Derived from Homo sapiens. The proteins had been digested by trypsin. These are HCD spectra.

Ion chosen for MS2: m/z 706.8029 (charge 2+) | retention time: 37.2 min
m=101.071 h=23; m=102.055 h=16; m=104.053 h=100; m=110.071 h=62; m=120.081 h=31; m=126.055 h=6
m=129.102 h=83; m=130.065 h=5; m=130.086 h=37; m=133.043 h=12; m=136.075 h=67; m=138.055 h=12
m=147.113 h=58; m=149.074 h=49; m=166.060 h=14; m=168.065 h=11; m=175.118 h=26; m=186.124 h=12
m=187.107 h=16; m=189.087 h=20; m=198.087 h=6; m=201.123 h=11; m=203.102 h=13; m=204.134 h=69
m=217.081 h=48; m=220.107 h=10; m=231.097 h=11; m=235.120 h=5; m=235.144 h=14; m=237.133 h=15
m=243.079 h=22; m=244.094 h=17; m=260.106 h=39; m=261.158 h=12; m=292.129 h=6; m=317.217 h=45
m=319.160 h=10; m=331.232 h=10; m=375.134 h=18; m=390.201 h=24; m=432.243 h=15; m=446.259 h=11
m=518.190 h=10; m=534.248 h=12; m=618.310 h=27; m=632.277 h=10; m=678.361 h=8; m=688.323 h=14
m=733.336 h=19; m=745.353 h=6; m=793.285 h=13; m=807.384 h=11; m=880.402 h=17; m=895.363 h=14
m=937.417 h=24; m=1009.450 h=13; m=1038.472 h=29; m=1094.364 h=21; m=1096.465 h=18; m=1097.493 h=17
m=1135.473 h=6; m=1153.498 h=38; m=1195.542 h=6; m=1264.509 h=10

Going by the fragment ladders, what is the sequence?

The precursor ion at m/z 706.8029 carries charge 2+, so its neutral mass is 1411.591 Da.

y series, reading in from the C-terminus, initial value water plus a proton (19.018):
y1 147.113: +128.095 = K
y2 204.134: +57.021 = G
y3 317.217: +113.083 = L/I
y4 432.243: +115.026 = D
y 618.310: +186.067 = a gap that may be W, or A + D, or E + G (this step gives no order)
y 733.336: +115.026 = a mass that would fit D
y 880.402: +147.066 = F
y 937.417: +57.015 = G
y 1038.472: +101.055 = T
y 1153.498: +115.026 = D
The whole peptide (MH+) lies 259.10 above the last y ion, matching a gap that may be C(+57.02) + V, or M + Q (this step gives no order)

Stepping through the b ions from the N-terminus, beginning from a proton (1.007):
b2 260.106: +259.099 = a gap that may be C(+57.02) + V, or M + Q (this step gives no order)
b3 375.134: +115.028 = D

Combined: (259.099 Da)DTGF(115.026 Da)(186.067 Da)DLGK. These steps give only the mass of each gap. L = Leu or Ile.

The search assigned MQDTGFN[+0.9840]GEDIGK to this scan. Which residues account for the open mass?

259.099 Da is MQ, whose residues add up to 259.099.
115.026 Da is N[+0.9840], whose residues add up to 115.027.
186.067 Da is GE, whose residues add up to 186.064.
The peptide's calculated mass is 1411.593 Da.

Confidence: high
Peak assignments: 101.071 imm(Q) | 102.055 imm(E) | 104.053 imm(M) | 120.081 imm(F) | 129.102 y1-H2O | 130.086 y1-NH3 | 147.113 y1 | 186.124 y2-H2O | 187.107 y2-NH3 | 189.087 DT-CO internal | 204.134 y2 | 217.081 DT internal | 243.079 b2-NH3 | 244.094 QD internal | 260.106 b2 | 317.217 y3 | 375.134 b3 | 432.243 y4 | 618.310 y6 | 632.277 y12-H2O^2 | 733.336 y7 | 880.402 y8 | 937.417 y9 | 1038.472 y10 | 1153.498 y11